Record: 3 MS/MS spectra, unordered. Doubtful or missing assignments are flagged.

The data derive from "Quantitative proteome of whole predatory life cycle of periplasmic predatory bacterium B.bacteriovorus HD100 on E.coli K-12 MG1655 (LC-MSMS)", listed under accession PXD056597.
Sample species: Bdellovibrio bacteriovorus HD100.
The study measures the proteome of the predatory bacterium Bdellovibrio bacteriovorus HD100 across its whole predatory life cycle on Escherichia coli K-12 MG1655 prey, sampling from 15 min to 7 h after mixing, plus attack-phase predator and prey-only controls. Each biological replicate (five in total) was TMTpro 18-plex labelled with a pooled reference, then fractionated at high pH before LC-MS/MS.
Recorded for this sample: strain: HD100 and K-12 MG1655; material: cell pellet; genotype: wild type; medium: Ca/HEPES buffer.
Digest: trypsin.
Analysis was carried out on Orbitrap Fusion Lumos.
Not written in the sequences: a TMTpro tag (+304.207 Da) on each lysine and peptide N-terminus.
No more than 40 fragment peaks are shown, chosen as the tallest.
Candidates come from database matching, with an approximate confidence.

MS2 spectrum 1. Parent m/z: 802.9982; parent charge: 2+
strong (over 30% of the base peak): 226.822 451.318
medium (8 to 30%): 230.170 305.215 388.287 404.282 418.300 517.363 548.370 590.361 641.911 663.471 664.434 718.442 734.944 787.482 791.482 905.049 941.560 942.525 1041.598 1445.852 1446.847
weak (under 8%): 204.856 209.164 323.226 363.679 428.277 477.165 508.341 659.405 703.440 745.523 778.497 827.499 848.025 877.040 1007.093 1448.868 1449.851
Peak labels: whole tag (305.215) | b1 (404.282) | y1 (451.318) | b2 (517.363) | y3 (663.471) | b3 (664.434) | y4 (778.497) | b4 (827.499) | y5 (941.560) | b5 (942.525) | b6 (1041.598)
Interpretation: VLFYDVLK
Match confidence: 99%
Explained intensity: 29% | Cleavages seen: 7 of 7 | Protein's organism: Bdellovibrio bacteriovorus | Order not fixed by the main ion series: none

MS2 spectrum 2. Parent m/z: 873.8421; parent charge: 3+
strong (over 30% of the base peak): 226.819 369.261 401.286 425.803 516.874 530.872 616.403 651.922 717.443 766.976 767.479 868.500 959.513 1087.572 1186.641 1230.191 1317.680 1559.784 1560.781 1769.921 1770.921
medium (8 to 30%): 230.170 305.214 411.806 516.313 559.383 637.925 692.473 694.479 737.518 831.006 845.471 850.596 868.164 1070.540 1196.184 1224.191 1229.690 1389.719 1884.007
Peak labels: whole tag (305.214) | b1++ (369.261) | y3 (401.286) | b2++ (425.803) | y4 (516.313) | b4++ (530.872) | b5++ (559.383) | b6++ (616.403) | b7++ (651.922) | b8++ (717.443) | b1 (737.518) | b9++ (766.976) | b9++ isotope (767.479) | b10++ (831.006) | y7 (845.471) | b2 (850.596) | parent-NH3+++ (868.164) | parent-NH3+++ isotope (868.500) | y8 (959.513) | y9-NH3 (1070.540) | y9 (1087.572) | y10 (1186.641) | y11 (1317.680) | y14 (1559.784) | y14 isotope (1560.781) | y16 (1769.921) | y16 isotope (1770.921)
Interpretation: KLPLGNAMVQNSLEDLLR
Match confidence: 65%
Other candidates: KLPLGNAMVQNTLDDLLR [30%]
The evidence is split between these peptides.

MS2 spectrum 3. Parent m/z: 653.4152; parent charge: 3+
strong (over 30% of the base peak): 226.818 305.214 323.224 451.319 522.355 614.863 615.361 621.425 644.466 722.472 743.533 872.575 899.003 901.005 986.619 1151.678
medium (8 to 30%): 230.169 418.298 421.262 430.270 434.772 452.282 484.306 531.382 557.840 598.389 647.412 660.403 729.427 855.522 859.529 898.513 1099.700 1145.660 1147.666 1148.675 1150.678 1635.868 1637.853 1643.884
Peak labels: whole tag (305.214) | b1 (418.298) | y5-H2O++ (421.262) | y5++ (430.270) | y1 (451.319) | y2 (522.355) | b2 (531.382) | y3 (621.425) | b3 (644.466) | parent-H2O+++ (647.412) | b9-H2O++ (660.403) | y4 (722.472) | b4 (743.533) | y5 (859.529) | b5 (872.575) | b6 (986.619) | b7 (1099.700)
Interpretation: ILLVENIHTVAK
Match confidence: 99%
Explained intensity: 50% | Cleavages seen: 11 of 11 | Protein's organism: Bdellovibrio bacteriovorus | Order not fixed by the main ion series: none